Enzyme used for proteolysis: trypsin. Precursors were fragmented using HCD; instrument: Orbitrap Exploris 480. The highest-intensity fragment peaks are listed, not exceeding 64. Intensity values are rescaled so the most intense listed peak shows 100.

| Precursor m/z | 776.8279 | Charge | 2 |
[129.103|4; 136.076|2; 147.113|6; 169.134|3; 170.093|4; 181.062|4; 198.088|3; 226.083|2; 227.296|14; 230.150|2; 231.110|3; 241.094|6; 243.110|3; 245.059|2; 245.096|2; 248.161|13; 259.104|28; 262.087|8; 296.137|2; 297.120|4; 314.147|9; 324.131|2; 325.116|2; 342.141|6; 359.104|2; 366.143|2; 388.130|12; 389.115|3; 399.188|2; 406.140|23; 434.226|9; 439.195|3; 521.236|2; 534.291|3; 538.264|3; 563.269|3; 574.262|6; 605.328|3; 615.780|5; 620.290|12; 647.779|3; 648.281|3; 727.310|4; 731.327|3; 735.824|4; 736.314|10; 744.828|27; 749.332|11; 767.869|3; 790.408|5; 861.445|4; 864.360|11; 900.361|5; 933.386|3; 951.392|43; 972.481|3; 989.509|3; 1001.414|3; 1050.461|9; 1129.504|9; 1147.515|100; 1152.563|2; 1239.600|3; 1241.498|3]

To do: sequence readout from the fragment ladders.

With a charge of 2+, the precursor at m/z 776.8279 amounts to 1551.641 Da as a neutral molecule.

With water plus a proton (19.018) as the starting point, the y ladder from the C-terminus reads:
y1 147.113: +128.095 = K
y2 248.161: +101.048 = T
y(n) 434.226: +186.065 = possibly W, or A + D, or E + G
y(n) 563.269: +129.043 = E
y(n) 620.290: +57.021 = G
y(n) 749.332: +129.042 = E
y(n) 864.360: +115.028 = D
y(n) 951.392: +87.032 = S
y(n) 1050.461: +99.069 = V
y(n) 1147.515: +97.054 = P
The gap from the last y ion to the whole peptide (MH+) is 405.13, which corresponds to a stretch that the mass alone does not identify

b series, reading in from the N-terminus, initial value a proton (1.007):
b(n) 259.104: +258.097 = tentatively E + E
b(n) 406.140: +147.036 = M(+15.99)

From these steps alone: [gap 258.097]M(+15.99)PVSDEGE[gap 186.065]TK.

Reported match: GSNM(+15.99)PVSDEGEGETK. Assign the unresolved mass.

The gap of 258.097 is GSN, calculated 258.096.
The gap of 186.065 is GE, calculated 186.064.
The whole peptide comes to 1551.636 Da, against 1551.641 measured.

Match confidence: 99%
Peak labels: 147.11 = y1 +K | 248.16 = y2 +T | 434.23 = y4 +GE | 563.27 = y5 +E | 620.29 = y6 +G | 749.33 = y7 +E | 864.36 = y8 +D | 951.39 = y9 +S | 1050.46 = y10 +V | 1147.52 = y11 +P | 574.26 = y11++ | 647.78 = y12++ +M(+15.99) | 259.10 = b3 +GSN | 406.14 = b4 +M(+15.99) | 129.10 = y1-H2O | 230.15 = y2-H2O | 731.33 = y7-H2O | 933.39 = y9-H2O | 1129.50 = y11-H2O | 615.78 = y12-CH4SO++ | 241.09 = b3-H2O | 342.14 = b4-CH4SO | 388.13 = b4-H2O | 389.12 = b4-NH3 | 439.20 = b5-CH4SO | 538.26 = b6-CH4SO | 1241.50 = b13-CH4SO | 231.11 = a3 | 744.83 = precursor-CH4SO++ | 245.10 = internal M(+15.99)P | 262.09 = internal NM(+15.99) | 399.19 = internal PVSD | 648.28 = y12++ isotope